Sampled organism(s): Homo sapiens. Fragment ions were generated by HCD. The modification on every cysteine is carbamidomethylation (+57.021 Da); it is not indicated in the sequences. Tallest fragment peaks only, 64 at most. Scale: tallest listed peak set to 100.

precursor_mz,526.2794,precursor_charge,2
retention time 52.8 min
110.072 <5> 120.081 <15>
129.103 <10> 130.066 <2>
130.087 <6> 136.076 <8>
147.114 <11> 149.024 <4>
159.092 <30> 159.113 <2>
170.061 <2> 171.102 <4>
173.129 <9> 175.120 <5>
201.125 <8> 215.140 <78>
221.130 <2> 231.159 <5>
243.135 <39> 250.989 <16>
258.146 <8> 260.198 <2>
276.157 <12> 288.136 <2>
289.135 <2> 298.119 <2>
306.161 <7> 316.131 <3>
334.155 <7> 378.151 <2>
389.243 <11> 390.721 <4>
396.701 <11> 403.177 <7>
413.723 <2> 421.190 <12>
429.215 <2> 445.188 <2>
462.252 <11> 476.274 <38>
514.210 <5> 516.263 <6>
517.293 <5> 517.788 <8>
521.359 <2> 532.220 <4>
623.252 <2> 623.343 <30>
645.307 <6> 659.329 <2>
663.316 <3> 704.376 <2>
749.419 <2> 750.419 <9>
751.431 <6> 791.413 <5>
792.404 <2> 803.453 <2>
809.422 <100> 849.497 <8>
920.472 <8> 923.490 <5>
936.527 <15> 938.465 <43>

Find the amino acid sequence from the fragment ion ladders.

The precursor at m/z 526.2794, charge 2+, has a neutral mass of 1050.544 Da.

y series, C-terminal end first, starting from the mass of water plus a proton (19.018):
y1 147.114: +128.096 = K
y2 276.157: +129.043 = E
y3 389.243: +113.086 = L/I
y4 476.274: +87.031 = S
y5 623.343: +147.069 = F
y6 809.422: +186.079 = W
y7 938.465: +129.043 = E
Last y -> MH+ (whole peptide): 113.09 = L/I

b series (read from the N-terminus; start 1.007, a proton):
b2 243.135: +242.128 = tentatively E + L/I, or K + N, order unknown
b3 429.215: +186.080 = W
b5 663.316: +234.101 = tentatively A + Y, or F + S, or H + P, order unknown
(MH+ - H2O) less the final b ion: 370.22 = an unread stretch

The matching peptide is IEWFSIEK; 1050.539 Da is its calculated mass. Note that the steps do not separate L from I.

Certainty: 0.99
Ions assigned:
ion	m/z
imm(F)	120.081
y1-H2O	129.103
y1-NH3	130.087
y1	147.114
imm(W)	159.092
internal SI-CO	173.129
internal SI	201.125
a2	215.140
b2	243.135
y2-H2O	258.146
y2	276.157
internal EW-CO	288.136
internal EW-H2O	298.119
internal WF-CO	306.161
internal EW	316.131
internal WF	334.155
y3	389.243
y6-NH3(2+)	396.701
internal WFS-H2O	403.177
internal WFS	421.190
b3	429.215
y4	476.274
y5	623.343
b5-H2O	645.307
b5	663.316
y6-H2O	791.413
y6	809.422
y7	938.465